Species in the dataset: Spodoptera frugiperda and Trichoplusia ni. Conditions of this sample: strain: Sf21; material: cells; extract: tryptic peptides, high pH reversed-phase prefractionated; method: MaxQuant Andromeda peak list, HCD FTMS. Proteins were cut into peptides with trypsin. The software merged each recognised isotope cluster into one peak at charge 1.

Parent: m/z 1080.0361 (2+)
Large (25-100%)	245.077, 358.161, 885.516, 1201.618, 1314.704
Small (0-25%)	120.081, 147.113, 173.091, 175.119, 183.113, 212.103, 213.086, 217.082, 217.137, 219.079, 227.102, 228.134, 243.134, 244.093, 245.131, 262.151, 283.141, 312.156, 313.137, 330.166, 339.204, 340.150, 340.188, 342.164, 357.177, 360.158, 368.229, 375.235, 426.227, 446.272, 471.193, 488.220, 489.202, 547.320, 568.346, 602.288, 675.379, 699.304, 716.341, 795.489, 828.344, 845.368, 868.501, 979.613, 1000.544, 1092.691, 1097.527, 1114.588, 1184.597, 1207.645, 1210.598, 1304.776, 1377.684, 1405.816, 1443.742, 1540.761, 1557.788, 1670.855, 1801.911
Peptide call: DEIMLNELSNDPIQTAISR
ID confidence: 0.99
Mods: none | Formula: C90H151N25O34S | Calculated monoisotopic mass: 2158.0576 Da | Error: +0.0 ppm | Share of listed intensity explained: 82% | Backbone bonds with an ion: 16 of 18 | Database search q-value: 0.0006 | Order not fixed by the main ion series: D1-E2, P12-I13
Peaks accounted for: 173.091 is int TA; 175.119 is y1; 213.086 is int DP; 217.082 is a2; 217.137 is int IM-CO; 228.134 is int LN; 243.134 is int EI; 244.093 is int NE; 245.077 is b2; 245.131 is int IM; 262.151 is y2; 330.166 is a3; 339.204 is int PIQ; 340.150 is b3-H2O; 357.177 is int LNE; 358.161 is b3; 375.235 is y3; 446.272 is y4; 471.193 is b4-H2O; 488.220 is int MLNE; 489.202 is b4; 547.320 is y5; 602.288 is b5; 675.379 is y6; 699.304 is b6-NH3; 828.344 is b7-NH3; 845.368 is b7; 885.516 is y8; 1000.544 is y9; 1114.588 is y10; 1184.597 is y11-NH3; 1201.618 is y11; 1314.704 is y12; 1443.742 is y13; 1540.761 is y14-NH3; 1557.788 is y14; 1801.911 is y16